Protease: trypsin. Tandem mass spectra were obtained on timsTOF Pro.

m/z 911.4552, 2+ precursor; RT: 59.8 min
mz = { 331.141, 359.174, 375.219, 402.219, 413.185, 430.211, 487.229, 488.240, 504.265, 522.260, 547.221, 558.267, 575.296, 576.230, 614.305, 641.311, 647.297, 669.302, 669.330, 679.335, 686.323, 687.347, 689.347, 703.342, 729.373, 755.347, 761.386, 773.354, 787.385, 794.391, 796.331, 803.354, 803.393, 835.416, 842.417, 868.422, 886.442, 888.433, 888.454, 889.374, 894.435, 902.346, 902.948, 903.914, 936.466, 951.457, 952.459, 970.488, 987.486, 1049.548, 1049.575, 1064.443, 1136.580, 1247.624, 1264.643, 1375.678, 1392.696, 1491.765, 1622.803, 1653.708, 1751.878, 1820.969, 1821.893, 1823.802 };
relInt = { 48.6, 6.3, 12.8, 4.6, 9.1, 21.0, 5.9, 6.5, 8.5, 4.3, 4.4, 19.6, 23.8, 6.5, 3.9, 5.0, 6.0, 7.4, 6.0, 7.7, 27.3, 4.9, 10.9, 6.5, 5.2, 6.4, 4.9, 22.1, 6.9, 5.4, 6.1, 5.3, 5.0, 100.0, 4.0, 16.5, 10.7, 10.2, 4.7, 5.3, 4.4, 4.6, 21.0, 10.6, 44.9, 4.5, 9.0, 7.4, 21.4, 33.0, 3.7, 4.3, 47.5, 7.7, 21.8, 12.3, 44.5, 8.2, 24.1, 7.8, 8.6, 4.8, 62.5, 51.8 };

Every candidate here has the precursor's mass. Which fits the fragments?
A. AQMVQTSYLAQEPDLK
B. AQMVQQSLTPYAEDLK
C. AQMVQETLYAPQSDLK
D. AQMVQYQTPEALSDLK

B, which is AQMVQQSLTPYAEDLK. b and y ions matched in the spectrum: 9 for A, 18 for B, 8 for C and 8 for D.

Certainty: secure, 99%
Ions assigned: y3 at 375.219, y4 at 504.265, y5 at 575.296, y7 at 835.416, y8 at 936.466, y9 at 1049.548, y10 at 1136.580, y11 at 1264.643, y12 at 1392.696, y13 at 1491.765, y14 at 1622.803, b3 at 331.141, b4 at 430.211, b5 at 558.267, b6 at 686.323, b7 at 773.354, b8 at 886.442, b9 at 987.486, y12-NH3 at 1375.678, y14-NH3++ at 803.393, b4-NH3 at 413.185, b6-NH3 at 669.302, b7-H2O at 755.347, b8-H2O at 868.422, precursor-NH3++ at 902.948, precursor at 1821.893, int. QMV at 359.174, int. QMVQ at 487.229, int. PYAED at 576.230